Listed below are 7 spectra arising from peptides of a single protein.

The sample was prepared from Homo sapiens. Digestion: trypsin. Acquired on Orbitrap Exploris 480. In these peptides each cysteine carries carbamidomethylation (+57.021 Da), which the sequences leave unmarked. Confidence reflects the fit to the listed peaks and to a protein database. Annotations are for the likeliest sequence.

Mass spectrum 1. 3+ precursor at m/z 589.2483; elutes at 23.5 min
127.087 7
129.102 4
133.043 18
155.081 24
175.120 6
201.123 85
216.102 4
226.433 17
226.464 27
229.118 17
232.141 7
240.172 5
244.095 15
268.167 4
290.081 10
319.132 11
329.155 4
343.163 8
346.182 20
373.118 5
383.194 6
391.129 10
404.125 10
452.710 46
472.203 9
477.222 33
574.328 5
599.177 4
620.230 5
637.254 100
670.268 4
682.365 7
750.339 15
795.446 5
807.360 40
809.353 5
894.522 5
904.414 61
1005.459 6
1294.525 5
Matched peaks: 175.120: y1; 232.141: y2; 346.182: y3; 477.222: y4; 637.254: y5; 319.132: y5(2+); 750.339: y6; 807.360: y7; 904.414: y8; 452.710: y8(2+); 1005.459: y9; 1294.525: y11; 229.118: b2; 343.163: b3; 472.203: b4; 329.155: y3-NH3; 620.230: y5-NH3; 201.123: a2; 127.087: int PG-CO; 155.081: int PG; 244.095: int NE; 268.167: int PGI; 290.081: int EC; 373.118: int CET-H2O; 391.129: int CET; 404.125: int NEC; 133.043: immonium C(cam)
Sequences that fit:
* DINECETPGICMNGR 99%

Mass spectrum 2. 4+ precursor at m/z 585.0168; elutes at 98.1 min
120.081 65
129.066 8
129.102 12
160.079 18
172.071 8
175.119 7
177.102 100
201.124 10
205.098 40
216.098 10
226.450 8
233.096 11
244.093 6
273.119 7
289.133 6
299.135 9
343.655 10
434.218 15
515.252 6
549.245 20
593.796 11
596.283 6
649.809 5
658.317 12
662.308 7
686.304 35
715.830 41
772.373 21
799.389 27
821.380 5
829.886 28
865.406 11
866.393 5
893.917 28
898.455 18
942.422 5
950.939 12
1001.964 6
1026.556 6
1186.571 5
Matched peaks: 175.119: y1; 434.218: y3; 549.245: y4; 686.304: y5; 343.655: y5(2+); 799.389: y6; 898.455: y7; 1026.556: y8; 1186.571: y9; 593.796: y9(2+); 658.317: y10(2+); 715.830: y11(2+); 772.373: y12(2+); 515.252: y12(3+); 829.886: y13(2+); 865.406: y14(2+); 893.917: y15(2+); 596.283: y15(3+); 950.939: y16(2+); 205.098: b2; 1001.964: b18(2+); 649.809: y10-NH3(2+); 821.380: y13-NH3(2+); 942.422: y16-NH3(2+); 177.102: a2; 129.066: int GA; 172.071: int NG; 216.098: int TN; 233.096: int MT; 244.093: int GAD; 273.119: int TNG; 289.133: int CK; 120.081: immonium F
Sequences that fit:
* GFMTNGADIDECKVIHDVCR 99%

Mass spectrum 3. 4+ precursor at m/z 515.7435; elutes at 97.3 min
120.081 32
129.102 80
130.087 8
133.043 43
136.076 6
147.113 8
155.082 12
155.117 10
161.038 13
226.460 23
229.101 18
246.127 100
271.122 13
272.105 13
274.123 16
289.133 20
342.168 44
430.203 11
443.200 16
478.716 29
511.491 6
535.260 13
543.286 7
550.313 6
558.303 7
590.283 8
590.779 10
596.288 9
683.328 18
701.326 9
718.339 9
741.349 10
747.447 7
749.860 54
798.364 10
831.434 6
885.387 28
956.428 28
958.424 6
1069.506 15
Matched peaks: 147.113: y1; 683.328: y5; 342.168: y5(2+); 798.364: y6; 885.387: y7; 443.200: y7(2+); 956.428: y8; 478.716: y8(2+); 1069.506: y9; 535.260: y9(2+); 701.326: y12(2+); 749.860: y13(2+); 596.288: y15(3+); 274.123: b2; 129.102: y1-H2O; 130.087: y1-NH3; 289.133: y2-H2O; 590.283: y10-H2O(2+); 590.779: y10-NH3(2+); 741.349: y13-NH3(2+); 133.043: a1; 246.127: a2; 511.491: precursor-NH3(4+); 155.082: int PG; 120.081: immonium F; 136.076: immonium Y
Sequences that fit:
* CICKPGFQLASDGRYCK 99%

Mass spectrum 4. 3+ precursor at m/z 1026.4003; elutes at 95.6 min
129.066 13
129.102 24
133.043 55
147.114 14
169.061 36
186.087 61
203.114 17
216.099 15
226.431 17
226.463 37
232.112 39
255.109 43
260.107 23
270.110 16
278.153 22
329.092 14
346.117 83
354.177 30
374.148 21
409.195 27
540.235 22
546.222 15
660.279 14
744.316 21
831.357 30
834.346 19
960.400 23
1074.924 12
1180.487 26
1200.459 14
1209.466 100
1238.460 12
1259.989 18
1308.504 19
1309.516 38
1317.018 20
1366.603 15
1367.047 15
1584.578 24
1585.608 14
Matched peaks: 147.114: y1; 278.153: y2; 409.195: y3; 540.235: y4; 831.357: y7; 960.400: y8; 1180.487: y10; 1309.516: y11; 1584.578: y13; 1074.924: y17(2+); 1209.466: y20(2+); 1259.989: y21(2+); 1317.018: y22(2+); 186.087: b2; 346.117: b3; 660.279: b6; 129.102: y1-H2O; 1200.459: y20-H2O(2+); 1308.504: y22-NH3(2+); 169.061: b2-NH3; 329.092: b3-NH3; 216.099: int NT; 232.112: int CV-CO; 260.107: int CV; 270.110: int PGD; 374.148: int CVN; 546.222: int PGDFE; 133.043: immonium C(cam)
Sequences that fit:
* GQCVNTPGDFECKCDEGYESGFMMMK 99%

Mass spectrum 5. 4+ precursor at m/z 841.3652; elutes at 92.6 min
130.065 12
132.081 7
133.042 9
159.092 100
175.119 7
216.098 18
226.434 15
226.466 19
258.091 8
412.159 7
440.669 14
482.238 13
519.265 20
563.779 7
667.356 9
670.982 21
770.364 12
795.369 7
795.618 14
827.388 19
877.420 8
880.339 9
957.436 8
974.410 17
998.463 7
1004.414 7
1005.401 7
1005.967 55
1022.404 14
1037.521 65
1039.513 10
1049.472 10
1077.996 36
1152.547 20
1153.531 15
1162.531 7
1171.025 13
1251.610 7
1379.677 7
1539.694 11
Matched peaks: 175.119: y1; 482.238: y4; 667.356: y6; 827.388: y7; 1037.521: y9; 519.265: y9(2+); 1152.547: y10; 1251.610: y11; 1379.677: y12; 1539.694: y13; 770.364: y13(2+); 877.420: y15(2+); 957.436: y16(2+); 1005.967: y17(2+); 670.982: y17(3+); 1049.472: y18(2+); 1077.996: y19(2+); 1171.025: y20(2+); 216.098: b2; 880.339: b8; 1022.404: b10; 1162.531: y20-NH3(2+); 258.091: int PC; 133.042: immonium C(cam); 159.092: immonium W
Sequences that fit:
* SQCCSSLGAAWGSPCTLCQVDPICGKGYSR 99%

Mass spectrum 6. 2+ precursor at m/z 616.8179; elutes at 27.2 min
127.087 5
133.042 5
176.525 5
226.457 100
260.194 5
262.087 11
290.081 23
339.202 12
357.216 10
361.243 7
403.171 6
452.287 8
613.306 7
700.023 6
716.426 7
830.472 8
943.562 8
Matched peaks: 260.194: y2; 361.243: y3; 716.426: y7; 830.472: y8; 943.562: y9; 290.081: b2; 403.171: b3; 133.042: a1; 262.087: a2
Sequences that fit:
* CEININGATLK 99%

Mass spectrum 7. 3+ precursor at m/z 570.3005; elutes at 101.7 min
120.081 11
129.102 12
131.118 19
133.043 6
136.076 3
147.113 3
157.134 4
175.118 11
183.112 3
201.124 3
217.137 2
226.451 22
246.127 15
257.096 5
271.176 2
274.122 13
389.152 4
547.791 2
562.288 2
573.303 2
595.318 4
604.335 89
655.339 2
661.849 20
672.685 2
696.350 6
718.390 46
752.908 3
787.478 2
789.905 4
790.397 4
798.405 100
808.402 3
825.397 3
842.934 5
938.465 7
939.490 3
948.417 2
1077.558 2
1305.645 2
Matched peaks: 175.118: y1; 696.350: y5; 825.397: y6; 547.791: y8(2+); 604.335: y9(2+); 661.849: y10(2+); 718.390: y11(2+); 798.405: y12(2+); 274.122: b2; 271.176: y2-NH3; 1077.558: y8-NH3; 246.127: a2; 389.152: int CLD; 120.081: immonium F; 133.043: immonium C(cam)
Sequences that fit:
* ICLDIRLETCFLR 99%

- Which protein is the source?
  Fibrillin-1 (FBN1, P35555).